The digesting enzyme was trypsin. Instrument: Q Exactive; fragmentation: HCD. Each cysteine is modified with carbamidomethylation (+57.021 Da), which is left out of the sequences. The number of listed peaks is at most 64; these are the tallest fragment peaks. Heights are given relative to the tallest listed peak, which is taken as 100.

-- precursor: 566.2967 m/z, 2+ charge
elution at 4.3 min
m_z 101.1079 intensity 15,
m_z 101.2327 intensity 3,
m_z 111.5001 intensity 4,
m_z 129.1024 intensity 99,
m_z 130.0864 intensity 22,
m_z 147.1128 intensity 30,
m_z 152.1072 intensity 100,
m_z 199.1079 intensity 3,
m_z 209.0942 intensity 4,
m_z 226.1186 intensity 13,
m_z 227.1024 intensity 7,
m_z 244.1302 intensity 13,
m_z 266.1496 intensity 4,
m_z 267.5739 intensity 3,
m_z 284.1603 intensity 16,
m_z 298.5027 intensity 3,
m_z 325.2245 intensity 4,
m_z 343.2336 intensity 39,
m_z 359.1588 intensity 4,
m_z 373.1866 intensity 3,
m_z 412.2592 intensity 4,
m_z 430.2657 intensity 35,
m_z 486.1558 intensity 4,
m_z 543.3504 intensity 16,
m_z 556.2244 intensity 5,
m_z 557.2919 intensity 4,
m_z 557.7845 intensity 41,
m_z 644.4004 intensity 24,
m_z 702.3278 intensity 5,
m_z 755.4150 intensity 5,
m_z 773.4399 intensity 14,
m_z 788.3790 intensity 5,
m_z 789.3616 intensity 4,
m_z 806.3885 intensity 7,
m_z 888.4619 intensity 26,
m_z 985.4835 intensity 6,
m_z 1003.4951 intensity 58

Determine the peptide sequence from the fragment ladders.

Precursor: m/z 566.2967; charge: 2+; neutral mass: 1130.579 Da.

Reading from the C-terminal end, the y series starts at water plus a proton (19.018):
y1 147.1128: +128.0950 = K
y? 343.2336: +196.1208 = possibly P + V (order not shown)
y? 430.2657: +87.0321 = S
y? 543.3504: +113.0847 = L/I
y? 644.4004: +101.0500 = T
y? 773.4399: +129.0395 = E
y? 888.4619: +115.0220 = D
y? 1003.4951: +115.0332 = D
Last y -> MH+ (whole peptide): 128.09 = K

b ions in order from the N-terminus, measured from a proton (1.007):
b2 244.1302: +243.1229 = possibly D + K, or R + S (order not shown)
b3 359.1588: +115.0286 = D
b? 702.3278: +343.1690 = residues not identified by this step
b? 789.3616: +87.0338 = S
b? 985.4835: +196.1219 = possibly P + V (order not shown)
The whole peptide (MH+ - H2O) lies 128.09 above the last b ion, matching K

These steps get as far as KDDETLS[gap 196.1219]K, leaving the gaps open. Mass does not tell L from I, so L stands for either.

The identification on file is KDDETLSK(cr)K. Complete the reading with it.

196.1219 Da is K(cr), whose residues add up to 196.121.
The peptide's calculated mass is 1130.582 Da.

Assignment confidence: very high
Interpreted peaks: y1-H2O 129.1024; y8 1003.4951; precursor-NH3++ 557.7845; y2 343.2336; y3 430.2657; y1 147.1128; y7 888.4619; y5 644.4004; y1-NH3 130.0864; int. SK(cr) 284.1603; y4 543.3504; a1 101.1079; y6 773.4399; b2-H2O 226.1186; b2 244.1302; b2-NH3 227.1024; b8 985.4835; b6 702.3278; precursor-H2O++ 557.2919; b3 359.1588; b7 789.3616; y3-H2O 412.2592; int. SK(cr)-H2O 266.1496; y2-H2O 325.2245